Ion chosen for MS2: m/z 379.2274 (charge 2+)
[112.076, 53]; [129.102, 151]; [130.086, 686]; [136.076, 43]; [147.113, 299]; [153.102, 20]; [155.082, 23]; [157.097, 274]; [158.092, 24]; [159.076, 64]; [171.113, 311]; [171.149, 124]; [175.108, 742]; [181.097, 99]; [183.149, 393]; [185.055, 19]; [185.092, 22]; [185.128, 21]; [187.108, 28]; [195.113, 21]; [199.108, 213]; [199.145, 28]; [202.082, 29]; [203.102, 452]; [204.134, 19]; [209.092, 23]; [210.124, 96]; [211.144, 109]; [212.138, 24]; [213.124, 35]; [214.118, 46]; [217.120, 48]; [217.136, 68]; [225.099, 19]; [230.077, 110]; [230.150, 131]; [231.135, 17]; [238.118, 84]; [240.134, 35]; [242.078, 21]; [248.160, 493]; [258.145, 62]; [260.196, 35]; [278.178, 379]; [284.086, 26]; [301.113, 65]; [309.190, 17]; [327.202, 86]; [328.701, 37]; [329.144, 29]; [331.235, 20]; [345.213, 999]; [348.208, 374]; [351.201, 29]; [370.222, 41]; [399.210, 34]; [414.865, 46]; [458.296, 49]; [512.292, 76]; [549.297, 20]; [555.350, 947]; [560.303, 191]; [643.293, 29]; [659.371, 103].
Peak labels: {"y1 +K": 147.113, "y2 +T": 248.160, "y3 +P": 345.213, "y4 +L": 458.296, "y5 +P": 555.350, "y5^2": 278.178, "y6^2 +T": 328.701, "b2 +TT": 203.102, "y1-H2O": 129.102, "y1-NH3": 130.086, "y2-H2O": 230.150, "y2-NH3": 231.135, "y3-H2O": 327.202, "b2-H2O": 185.092, "a2": 175.108, "precursor-H2O^2": 370.222, "internal TP-CO": 171.113, "internal TP-H2O": 181.097, "internal PL-CO": 183.149, "internal TP": 199.108, "internal PL": 211.144}
Call: TTPLPTK
P(correct): 50%
Also possible: TTPIPTK 50%
These differ only by I and L, which have the same mass.
Precursor neutral mass: 756.440 Da

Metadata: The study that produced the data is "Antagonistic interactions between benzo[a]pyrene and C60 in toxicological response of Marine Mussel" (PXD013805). The biological source of the sample is Mytilus galloprovincialis. The sample: material: digestive gland. Peptides were generated by digestion with trypsin. Instrument used: LTQ Orbitrap Velos.